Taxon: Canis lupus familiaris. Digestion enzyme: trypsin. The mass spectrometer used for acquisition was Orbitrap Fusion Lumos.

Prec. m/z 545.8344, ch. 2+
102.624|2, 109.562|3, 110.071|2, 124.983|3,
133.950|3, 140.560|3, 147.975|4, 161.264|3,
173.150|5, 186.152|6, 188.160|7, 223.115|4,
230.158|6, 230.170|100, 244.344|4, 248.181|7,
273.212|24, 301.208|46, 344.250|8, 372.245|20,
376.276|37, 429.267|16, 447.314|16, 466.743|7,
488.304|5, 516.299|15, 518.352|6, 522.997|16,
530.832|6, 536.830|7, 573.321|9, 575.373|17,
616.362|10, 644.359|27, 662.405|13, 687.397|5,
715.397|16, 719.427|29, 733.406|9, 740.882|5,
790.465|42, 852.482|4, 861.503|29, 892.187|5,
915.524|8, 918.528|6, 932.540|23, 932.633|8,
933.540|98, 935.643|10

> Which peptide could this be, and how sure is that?
(+229.16)-AAGSGAAK(+229.16)
How sure: high, 99%
Alternatives: none

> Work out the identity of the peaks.
230.170 -> whole tag, 301.208 -> b(1), 790.465 -> y(7), 376.276 -> y(1), 719.427 -> y(6), 644.359 -> b(6), 273.212 -> a(1), 372.245 -> b(2), 575.373 -> y(4), 429.267 -> b(3), 715.397 -> b(7), 447.314 -> y(2), 516.299 -> b(4), 662.405 -> y(5), 616.362 -> a(6), 573.321 -> b(5), 344.250 -> a(2), 536.830 -> p-H2O^2+, 518.352 -> y(3), 488.304 -> a(4), 687.397 -> a(7)

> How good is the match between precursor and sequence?
Against the calculated m/z of 545.8347, the error is -0.5 ppm.

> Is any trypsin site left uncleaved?
Missed sites: 0.

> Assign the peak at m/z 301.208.
The identity of the m/z 301.208 peak is b(1): the first residue (A), charge 1+.